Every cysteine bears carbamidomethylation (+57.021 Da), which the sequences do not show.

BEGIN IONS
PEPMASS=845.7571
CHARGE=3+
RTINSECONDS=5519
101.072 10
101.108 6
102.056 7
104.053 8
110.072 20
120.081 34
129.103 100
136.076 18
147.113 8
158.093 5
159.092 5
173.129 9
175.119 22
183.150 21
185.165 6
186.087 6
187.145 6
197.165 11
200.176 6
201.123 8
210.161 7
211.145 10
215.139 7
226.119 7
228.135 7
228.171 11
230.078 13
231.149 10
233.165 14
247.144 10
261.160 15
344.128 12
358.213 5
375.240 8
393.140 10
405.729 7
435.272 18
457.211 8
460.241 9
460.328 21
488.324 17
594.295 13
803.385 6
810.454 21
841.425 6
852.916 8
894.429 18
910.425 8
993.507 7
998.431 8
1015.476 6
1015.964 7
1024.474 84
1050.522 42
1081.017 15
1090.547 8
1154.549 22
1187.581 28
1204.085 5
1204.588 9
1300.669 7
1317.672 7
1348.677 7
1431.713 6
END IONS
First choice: KVFLPMDICMLHGVSQEDFLR (very high, 99%)
PTMs: only the fixed ones
Mass error: +0.4 ppm
Share of listed intensity explained: 64%
Taxon: Homo sapiens
Observed mass: 2534.249 Da
Order not fixed by the main ion series: P5-M6, I8-C9, S15-D18, F19-L20
What each peak is:
- 101.072: imm. Q
- 101.108: a1
- 102.056: imm. E
- 104.053: imm. M
- 110.072: imm. H
- 120.081: imm. F
- 158.093: y1-NH3
- 175.119: y1
- 200.176: a2
- 210.161: b2-H2O
- 211.145: b2-NH3
- 228.171: b2
- 233.165: int. FL-CO
- 247.144: int. VF
- 261.160: int. FL
- 344.128: int. PMD
- 358.213: b3-NH3
- 375.240: b3
- 435.272: y3
- 457.211: int. LPMD
- 460.328: a4
- 488.324: b4
- 594.295: y10++
- 852.916: y14++
- 894.429: y7
- 910.425: y15++
- 993.507: y8
- 1015.476: y17-H2O++
- 1015.964: y17-NH3++
- 1024.474: y17++
- 1050.522: y9
- 1081.017: y18++
- 1154.549: y19++
- 1187.581: y10
- 1204.085: y20++
- 1204.588: y20++ iso1
- 1300.669: y11
- 1348.677: b11
- 1431.713: y12

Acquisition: The sample under study is from Homo sapiens. Recorded for this sample: material: kidney tissue; method: LC-MS/MS, Q Exactive HF. Protease for the digest: trypsin. Precursor fragmentation: HCD.